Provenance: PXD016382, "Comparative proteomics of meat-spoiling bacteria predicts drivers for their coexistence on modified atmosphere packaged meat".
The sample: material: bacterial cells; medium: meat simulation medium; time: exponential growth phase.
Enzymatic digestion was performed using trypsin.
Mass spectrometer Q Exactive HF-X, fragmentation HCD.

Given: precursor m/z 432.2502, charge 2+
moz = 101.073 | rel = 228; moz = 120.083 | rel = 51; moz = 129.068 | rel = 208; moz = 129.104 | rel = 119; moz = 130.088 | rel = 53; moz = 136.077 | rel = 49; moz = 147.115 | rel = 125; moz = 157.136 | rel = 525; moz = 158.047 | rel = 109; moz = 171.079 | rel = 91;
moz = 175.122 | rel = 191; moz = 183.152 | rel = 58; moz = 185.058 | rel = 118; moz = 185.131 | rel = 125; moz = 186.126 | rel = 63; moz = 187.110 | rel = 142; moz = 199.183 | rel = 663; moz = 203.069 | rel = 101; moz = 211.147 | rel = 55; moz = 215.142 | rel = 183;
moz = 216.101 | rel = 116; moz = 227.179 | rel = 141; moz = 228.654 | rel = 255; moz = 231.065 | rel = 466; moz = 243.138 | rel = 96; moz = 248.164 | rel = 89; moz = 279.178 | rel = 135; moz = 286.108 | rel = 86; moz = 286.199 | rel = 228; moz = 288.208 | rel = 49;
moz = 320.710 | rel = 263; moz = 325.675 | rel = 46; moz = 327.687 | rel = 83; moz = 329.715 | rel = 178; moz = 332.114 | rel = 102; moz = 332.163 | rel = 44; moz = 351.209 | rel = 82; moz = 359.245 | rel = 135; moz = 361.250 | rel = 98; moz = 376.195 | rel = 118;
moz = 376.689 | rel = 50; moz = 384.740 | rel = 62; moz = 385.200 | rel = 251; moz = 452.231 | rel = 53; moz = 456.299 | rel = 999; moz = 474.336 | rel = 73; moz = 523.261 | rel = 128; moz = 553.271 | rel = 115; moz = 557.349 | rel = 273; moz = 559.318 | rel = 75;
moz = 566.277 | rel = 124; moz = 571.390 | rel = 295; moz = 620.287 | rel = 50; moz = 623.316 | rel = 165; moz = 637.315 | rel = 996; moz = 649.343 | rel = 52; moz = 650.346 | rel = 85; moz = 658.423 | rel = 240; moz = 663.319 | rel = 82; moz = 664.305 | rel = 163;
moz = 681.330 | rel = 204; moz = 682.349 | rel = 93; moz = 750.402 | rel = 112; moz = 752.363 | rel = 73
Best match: LIANYNR
Match probability: 0.90
Formula: C38H62N12O11
Calculated monoisotopic mass: 862.4661 Da
Share of listed intensity explained: 22%
Cleavages seen: 5 of 6
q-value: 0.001
Order taken from the database: Y5-N6
Peaks accounted for: 136.077: Y immonium; 175.122: y1; 199.183: a2; 227.179: b2; 452.231: y3; 566.277: y4; 620.287: y5-17; 637.315: y5; 750.402: y6